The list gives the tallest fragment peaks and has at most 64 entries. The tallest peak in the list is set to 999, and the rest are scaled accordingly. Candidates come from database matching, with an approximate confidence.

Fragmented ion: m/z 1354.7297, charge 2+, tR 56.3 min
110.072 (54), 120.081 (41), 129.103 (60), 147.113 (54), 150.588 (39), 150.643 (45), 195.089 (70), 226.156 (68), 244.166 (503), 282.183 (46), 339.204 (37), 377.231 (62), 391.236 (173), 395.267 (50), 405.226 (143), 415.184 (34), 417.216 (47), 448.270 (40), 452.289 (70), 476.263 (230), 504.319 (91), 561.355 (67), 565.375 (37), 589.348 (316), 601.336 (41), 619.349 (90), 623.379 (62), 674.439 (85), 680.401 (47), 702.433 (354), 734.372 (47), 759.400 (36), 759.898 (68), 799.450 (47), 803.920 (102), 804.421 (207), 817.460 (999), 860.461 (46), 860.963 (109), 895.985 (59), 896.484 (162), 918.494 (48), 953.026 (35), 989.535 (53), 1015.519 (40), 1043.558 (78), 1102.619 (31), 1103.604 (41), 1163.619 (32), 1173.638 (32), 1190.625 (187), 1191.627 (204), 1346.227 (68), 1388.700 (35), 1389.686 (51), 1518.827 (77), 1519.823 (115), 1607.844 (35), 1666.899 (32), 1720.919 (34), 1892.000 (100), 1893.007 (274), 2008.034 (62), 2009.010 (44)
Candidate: HGPIALIDPEFPTFALALADDLFPK - secure
Modified residues: none; Calculated monoisotopic mass: 2707.4261 Da; Bonds covered: 17 of 24; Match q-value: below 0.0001; Protein match: Glutamine--fructose-6-phosphate aminotransferase [isomerizing] (glmS, Q726F2); Protein positions: 506-530; Species: Nitratidesulfovibrio vulgaris; Measured neutral mass: 2707.445 Da; Order not fixed by the main ion series: H1-G2, P3-I4, P9-E10, P12-A15, L18-A19
Interpreted peaks:
110.072 54 H immonium
120.081 41 F immonium
129.103 60 y1-H2O+
147.113 54 y1+
150.588 39 ?
150.643 45 ?
195.089 70 b2+
226.156 68 y2-H2O+
244.166 503 y2+
282.183 46 PIA internal
339.204 37 GPIA internal
377.231 62 a4+
391.236 173 y3+
395.267 50 PIAL internal
405.226 143 b4+
415.184 34 LADD internal
417.216 47 PTFA internal
448.270 40 a5+
452.289 70 ?
476.263 230 b5+
504.319 91 y4+
561.355 67 a6+
565.375 37 ?
589.348 316 b6+
601.336 41 y5-H2O+
619.349 90 y5+
623.379 62 PIALID internal
674.439 85 a7+
680.401 47 ?
702.433 354 b7+
734.372 47 y6+
759.400 36 b14-H2O++
759.898 68 ?
799.450 47 b8-H2O+
803.920 102 b15++
804.421 207 ?
817.460 999 b8+
860.461 46 b16++
860.963 109 ?
895.985 59 b17++
896.484 162 ?
918.494 48 y8+
953.026 35 ?
989.535 53 y9+
1015.519 40 ?
1043.558 78 b10+
1102.619 31 y10+
1103.604 41 ?
1163.619 32 ?
1173.638 32 ?
1190.625 187 b11+
1191.627 204 b11+ isotope
1346.227 68 ?
1388.700 35 ?
1389.686 51 ?
1518.827 77 y14+
1519.823 115 y14+ isotope
1607.844 35 ?
1666.899 32 ?
1720.919 34 ?
1892.000 100 y17+
1893.007 274 ?
2008.034 62 ?
2009.010 44 ?

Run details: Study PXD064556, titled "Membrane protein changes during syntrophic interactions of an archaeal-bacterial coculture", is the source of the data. The study's record names Nitratidesulfovibrio vulgaris str. Hildenborough and Methanococcus maripaludis S2. Experimental condition: material: whole cells; medium: CCMA medium, anaerobic, 37 °C; time: stationary phase. Proteolysis: trypsin. The instrument in this experiment was Orbitrap Exploris 480; ions were fragmented by HCD.